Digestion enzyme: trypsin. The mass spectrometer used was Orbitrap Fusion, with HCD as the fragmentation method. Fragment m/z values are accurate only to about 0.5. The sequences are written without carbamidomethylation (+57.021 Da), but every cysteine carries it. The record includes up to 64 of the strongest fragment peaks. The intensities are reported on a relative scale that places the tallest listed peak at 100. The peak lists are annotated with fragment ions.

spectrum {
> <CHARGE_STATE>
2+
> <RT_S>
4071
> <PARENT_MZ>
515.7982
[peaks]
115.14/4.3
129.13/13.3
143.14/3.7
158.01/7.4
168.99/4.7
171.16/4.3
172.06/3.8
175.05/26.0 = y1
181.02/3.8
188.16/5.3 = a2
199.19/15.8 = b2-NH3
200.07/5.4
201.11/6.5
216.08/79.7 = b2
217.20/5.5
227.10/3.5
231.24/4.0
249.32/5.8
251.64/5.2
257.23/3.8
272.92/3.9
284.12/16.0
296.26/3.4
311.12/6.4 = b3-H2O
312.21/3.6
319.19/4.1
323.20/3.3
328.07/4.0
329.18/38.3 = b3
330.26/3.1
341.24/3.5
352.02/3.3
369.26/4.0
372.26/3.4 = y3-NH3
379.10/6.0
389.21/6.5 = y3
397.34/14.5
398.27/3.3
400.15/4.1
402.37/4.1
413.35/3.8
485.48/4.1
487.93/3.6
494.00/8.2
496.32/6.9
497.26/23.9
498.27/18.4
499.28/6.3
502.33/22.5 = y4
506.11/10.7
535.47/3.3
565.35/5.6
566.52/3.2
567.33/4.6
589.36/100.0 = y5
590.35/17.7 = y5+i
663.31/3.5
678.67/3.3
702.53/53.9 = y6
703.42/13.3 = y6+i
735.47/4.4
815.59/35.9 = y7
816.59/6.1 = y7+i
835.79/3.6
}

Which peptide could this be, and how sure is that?
- TNLLSLVDR (confident, 99%)